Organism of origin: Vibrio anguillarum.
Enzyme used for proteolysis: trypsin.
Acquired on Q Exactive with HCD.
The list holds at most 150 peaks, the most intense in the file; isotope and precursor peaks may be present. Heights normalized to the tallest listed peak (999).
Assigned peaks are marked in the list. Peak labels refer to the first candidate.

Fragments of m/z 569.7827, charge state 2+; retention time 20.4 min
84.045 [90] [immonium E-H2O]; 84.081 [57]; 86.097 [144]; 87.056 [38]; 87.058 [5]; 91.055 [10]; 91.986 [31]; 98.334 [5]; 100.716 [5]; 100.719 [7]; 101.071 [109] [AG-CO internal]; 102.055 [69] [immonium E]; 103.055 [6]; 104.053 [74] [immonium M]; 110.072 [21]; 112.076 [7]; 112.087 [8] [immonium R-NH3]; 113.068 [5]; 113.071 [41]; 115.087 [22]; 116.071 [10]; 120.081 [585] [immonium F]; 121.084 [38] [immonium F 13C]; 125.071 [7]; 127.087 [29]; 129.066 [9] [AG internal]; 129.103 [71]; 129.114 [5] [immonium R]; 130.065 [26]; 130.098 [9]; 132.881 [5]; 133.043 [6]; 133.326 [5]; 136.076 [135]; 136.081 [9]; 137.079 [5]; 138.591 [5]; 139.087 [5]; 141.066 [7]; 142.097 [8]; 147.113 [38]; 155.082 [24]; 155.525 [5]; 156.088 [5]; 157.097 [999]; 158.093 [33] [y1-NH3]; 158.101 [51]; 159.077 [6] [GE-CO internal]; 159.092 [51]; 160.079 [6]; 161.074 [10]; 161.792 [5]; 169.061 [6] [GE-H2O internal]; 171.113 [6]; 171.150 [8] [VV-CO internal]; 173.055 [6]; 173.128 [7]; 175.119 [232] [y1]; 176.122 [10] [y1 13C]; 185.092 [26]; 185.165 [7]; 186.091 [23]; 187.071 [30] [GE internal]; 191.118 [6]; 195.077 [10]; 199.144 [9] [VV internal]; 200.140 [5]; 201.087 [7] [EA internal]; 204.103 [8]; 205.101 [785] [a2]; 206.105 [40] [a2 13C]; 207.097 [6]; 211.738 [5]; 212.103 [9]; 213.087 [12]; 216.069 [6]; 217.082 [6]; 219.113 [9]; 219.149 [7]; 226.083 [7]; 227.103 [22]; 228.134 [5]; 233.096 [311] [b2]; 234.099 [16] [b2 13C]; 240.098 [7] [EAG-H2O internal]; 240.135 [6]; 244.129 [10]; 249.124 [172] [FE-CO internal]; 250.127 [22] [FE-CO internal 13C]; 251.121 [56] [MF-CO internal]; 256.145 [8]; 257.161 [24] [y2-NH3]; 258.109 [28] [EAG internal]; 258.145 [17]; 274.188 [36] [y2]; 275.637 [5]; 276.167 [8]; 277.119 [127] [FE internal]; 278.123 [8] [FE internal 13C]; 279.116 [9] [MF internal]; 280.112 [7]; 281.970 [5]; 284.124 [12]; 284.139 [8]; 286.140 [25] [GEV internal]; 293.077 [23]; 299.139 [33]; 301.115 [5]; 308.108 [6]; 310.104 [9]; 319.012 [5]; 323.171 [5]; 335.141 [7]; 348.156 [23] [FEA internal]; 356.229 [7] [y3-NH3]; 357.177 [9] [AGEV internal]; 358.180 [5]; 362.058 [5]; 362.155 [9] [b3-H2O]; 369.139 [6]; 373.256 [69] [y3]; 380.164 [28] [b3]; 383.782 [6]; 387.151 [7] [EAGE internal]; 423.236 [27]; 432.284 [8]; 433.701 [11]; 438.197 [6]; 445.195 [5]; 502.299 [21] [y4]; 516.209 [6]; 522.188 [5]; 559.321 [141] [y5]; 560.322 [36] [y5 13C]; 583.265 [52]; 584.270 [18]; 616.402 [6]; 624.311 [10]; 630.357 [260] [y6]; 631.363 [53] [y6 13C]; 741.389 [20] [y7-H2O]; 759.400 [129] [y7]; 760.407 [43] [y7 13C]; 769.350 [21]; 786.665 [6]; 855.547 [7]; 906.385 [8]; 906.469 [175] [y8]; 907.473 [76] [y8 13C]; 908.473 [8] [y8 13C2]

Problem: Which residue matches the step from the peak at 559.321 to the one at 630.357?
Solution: Subtraction gives 71.036, which matches the residue mass of alanine (A) (71.037).

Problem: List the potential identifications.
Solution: TMFEAGEVVR
Confidence in the match: 0.99

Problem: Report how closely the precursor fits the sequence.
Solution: theoretical_mz=569.7817; error=+1.8 ppm.